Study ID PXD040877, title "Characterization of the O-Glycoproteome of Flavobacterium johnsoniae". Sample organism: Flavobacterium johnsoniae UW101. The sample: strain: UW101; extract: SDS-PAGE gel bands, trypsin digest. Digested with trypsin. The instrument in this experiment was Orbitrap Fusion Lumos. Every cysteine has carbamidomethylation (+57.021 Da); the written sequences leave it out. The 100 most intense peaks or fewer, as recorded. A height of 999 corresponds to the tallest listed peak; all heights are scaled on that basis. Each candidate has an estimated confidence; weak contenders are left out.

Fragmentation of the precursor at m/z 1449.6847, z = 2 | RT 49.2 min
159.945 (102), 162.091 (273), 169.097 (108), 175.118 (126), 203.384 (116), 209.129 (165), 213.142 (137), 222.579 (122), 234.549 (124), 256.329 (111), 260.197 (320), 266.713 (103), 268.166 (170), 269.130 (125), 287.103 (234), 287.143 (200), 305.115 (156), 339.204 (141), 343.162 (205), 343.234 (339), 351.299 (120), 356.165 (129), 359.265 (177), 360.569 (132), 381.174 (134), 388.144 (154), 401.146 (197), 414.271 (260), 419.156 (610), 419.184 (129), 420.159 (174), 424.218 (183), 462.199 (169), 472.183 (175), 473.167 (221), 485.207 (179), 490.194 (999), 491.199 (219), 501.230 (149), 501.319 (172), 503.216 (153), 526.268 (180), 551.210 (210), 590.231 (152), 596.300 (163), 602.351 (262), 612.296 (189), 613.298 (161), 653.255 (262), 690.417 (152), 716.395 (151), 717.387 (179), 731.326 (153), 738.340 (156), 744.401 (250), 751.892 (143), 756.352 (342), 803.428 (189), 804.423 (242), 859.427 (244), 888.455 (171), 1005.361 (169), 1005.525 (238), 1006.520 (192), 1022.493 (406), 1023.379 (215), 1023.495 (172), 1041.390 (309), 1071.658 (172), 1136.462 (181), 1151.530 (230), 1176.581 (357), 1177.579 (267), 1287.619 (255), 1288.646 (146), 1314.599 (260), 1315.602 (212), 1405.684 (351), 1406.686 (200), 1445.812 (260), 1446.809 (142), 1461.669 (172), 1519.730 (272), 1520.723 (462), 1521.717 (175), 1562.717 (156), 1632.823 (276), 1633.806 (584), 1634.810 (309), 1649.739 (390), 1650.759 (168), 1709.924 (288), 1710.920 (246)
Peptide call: [Acetyl]-FDNAYGTNDLILNTQGNTTSNNEVLK
Estimated confidence: 90%
Modified residues: acetylation on the N-terminus; Theoretical neutral mass: 2897.3679 Da; Error: -4.5 ppm; Matched intensity: 43%; Organism: Flavobacterium johnsoniae; Neutral mass: 2897.355 Da
Peak identities: 162.091 (a1), 260.197 (y2), 287.103 (b2-H2O), 305.115 (b2), 343.162 (int NDL), 359.265 (y3), 388.144 (int GTND), 401.146 (b3-H2O), 419.156 (b3), 420.159 (b3 13C), 462.199 (a4), 472.183 (b4-H2O), 473.167 (b4-NH3), 490.194 (b4), 491.199 (b4 13C), 602.351 (y5), 653.255 (b5), 716.395 (y6), 803.428 (y7), 1005.525 (y9), 1006.520 (y9 13C), 1023.379 (b9-NH3), 1136.462 (b10-NH3), 1176.581 (y11), 1177.579 (y11 13C), 1287.619 (y12-NH3), 1288.646 (y24-H2O^2), 1405.684 (y13), 1406.686 (y13 13C), 1519.730 (y14), 1520.723 (y14 13C), 1521.717 (y14 13C2), 1632.823 (y15)